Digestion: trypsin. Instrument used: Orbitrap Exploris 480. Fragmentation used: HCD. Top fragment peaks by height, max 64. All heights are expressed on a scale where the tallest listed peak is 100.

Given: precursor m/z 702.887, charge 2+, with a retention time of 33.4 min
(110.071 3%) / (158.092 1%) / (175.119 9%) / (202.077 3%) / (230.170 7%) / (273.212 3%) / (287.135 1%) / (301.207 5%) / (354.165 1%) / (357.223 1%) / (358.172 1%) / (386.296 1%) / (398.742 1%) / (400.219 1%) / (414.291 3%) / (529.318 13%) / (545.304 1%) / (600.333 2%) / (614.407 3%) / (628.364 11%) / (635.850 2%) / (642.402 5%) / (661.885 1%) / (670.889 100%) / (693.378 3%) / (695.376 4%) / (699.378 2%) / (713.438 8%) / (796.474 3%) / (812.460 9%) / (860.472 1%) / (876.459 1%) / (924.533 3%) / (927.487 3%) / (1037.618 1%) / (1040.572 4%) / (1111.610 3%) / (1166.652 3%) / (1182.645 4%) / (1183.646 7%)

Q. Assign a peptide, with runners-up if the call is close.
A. (tmt)-ALDIAM(ox)QLER, 99%

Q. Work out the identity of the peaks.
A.
y(1)-NH3+: 158.092
y(1)+: 175.119
intact tag: 230.170
a(1)+: 273.212
y(2)-NH3+: 287.135
b(1)+: 301.207
a(2)+: 386.296
y(3)-NH3+: 400.219
b(2)+: 414.291
b(3)+: 529.318
y(4)+: 545.304
a(4)+: 614.407
b(4)+: 642.402
precursor-CH4SO++: 670.889
y(6)-CH4SO+: 699.378
b(5)+: 713.438
b(6)-CH4SO+: 796.474
y(7)-CH4SO+: 812.460
b(6)+: 860.472
y(7)+: 876.459
b(7)-CH4SO+: 924.533
y(8)-CH4SO+: 927.487
b(8)-CH4SO+: 1037.618
y(9)-CH4SO+: 1040.572
b(9)-CH4SO+: 1166.652

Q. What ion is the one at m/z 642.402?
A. The ion b(4)+ gives the peak at m/z 642.402; it corresponds to the first 4 residues (ALDI), charge 1+.